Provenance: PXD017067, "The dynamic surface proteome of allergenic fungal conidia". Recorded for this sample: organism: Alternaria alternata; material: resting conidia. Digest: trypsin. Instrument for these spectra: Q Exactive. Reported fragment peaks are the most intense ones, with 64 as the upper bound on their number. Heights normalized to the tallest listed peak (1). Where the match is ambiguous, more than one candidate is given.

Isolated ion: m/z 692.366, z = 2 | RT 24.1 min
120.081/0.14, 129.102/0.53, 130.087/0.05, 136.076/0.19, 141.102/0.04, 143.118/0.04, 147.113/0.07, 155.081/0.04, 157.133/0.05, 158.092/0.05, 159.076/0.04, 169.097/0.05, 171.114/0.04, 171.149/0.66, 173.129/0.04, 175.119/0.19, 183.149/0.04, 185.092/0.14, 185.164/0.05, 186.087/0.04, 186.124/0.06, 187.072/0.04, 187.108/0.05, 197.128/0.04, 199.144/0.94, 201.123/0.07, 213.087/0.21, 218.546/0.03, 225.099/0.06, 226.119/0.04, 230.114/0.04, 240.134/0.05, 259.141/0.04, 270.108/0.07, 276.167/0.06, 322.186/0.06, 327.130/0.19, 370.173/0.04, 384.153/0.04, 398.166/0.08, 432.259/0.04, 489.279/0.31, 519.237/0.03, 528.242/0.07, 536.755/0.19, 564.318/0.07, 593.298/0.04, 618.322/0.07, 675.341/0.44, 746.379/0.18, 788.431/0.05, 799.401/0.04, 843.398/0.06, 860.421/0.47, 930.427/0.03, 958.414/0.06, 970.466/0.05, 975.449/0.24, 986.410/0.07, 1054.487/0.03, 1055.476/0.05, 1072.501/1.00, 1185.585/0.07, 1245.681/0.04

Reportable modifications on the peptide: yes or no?
Modifications to report: none.

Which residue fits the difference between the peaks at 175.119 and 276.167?
The difference is 101.048, which corresponds to threonine (T), residue mass 101.048.

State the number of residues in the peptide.
It has 14 residues.

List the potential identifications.
1. VVIPDNAGEGGVTR - 99%

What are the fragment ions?
1072.501 is y11+; 199.144 is b2+; 171.149 is a2+; 860.421 is y9+; 675.341 is y7+; 489.279 is y5+; 975.449 is y10+; 213.087 is internal-PD; 327.130 is internal-PDN; 175.119 is y1+; 536.755 is y11++; 746.379 is y8+; 185.092 is internal-PD-CO; 398.166 is internal-PDNA; 528.242 is y11-NH3++; 618.322 is y6+; 201.123 is internal-VT; 1185.585 is y12+; 276.167 is y2+; 958.414 is y10-NH3+; 843.398 is y9-NH3+; 1055.476 is y11-NH3+; 158.092 is y1-NH3+; 186.087 is internal-NA; 187.072 is internal-GE; 432.259 is y4+; 593.298 is y12++; 173.129 is internal-VT-CO; 159.076 is internal-GE-CO; 259.141 is y2-NH3+; 1054.487 is y11-H2O+

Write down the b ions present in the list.
b2.